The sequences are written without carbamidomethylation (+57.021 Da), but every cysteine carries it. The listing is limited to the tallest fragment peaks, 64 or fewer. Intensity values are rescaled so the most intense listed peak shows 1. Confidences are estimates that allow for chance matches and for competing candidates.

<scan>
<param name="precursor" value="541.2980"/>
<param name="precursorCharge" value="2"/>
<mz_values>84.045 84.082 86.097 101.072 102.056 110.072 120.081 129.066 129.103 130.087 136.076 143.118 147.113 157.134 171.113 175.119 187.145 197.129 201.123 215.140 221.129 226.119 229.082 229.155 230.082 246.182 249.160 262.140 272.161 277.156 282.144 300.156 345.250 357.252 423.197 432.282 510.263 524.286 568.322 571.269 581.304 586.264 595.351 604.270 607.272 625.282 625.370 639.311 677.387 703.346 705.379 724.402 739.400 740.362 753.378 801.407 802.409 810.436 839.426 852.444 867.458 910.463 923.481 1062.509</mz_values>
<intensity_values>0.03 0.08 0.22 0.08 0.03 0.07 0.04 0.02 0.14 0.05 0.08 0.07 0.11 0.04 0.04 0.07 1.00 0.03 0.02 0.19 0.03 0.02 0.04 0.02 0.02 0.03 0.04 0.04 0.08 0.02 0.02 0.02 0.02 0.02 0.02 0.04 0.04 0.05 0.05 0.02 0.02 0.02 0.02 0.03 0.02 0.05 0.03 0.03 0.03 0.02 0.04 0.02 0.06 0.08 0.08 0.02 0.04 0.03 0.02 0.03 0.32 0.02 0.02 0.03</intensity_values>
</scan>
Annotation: 84.082 -> immonium K-NH3 | 86.097 -> immonium L/I | 101.072 -> internal GA-CO | 129.066 -> internal GA | 129.103 -> y1-H2O | 130.087 -> y1-NH3 | 136.076 -> immonium Y | 143.118 -> internal LG-CO | 147.113 -> y1 | 171.113 -> internal LG | 187.145 -> a2 | 197.129 -> b2-H2O | 215.140 -> b2 | 229.155 -> y2-NH3 | 246.182 -> y2 | 272.161 -> b3 | 345.250 -> y3 | 432.282 -> y4 | 595.351 -> y5 | 739.400 -> y7 | 810.436 -> y8 | 867.458 -> y9
Top candidate: TLGAGSYSVVK (near certain)
Intensity explained: 66% | Protein: Protein kinase domain-containing protein (SMACR_08748, A0A8S9A1P5) | Residues: 21-31 | Protein's organism: Sordaria macrospora | Observed mass: 1080.581 Da | Stretches of unproven order: T1-L2, G5-S6

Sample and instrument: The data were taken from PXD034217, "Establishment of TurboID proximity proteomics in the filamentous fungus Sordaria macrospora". Species: Sordaria macrospora. The sample: material: mycelium; medium: Sordaria Westergaard's medium with 50 nM biotin and 40 mg/L arginine; time: 4 days growth; treatment: biotin boost 10 µM, 30 min; extract: biotin affinity purification (Strep-Tactin). The proteins had been digested by trypsin. Mass spectrometer: Q Exactive HF. Fragment m/z values are singly charged equivalents where a charge could be assigned, and as recorded otherwise.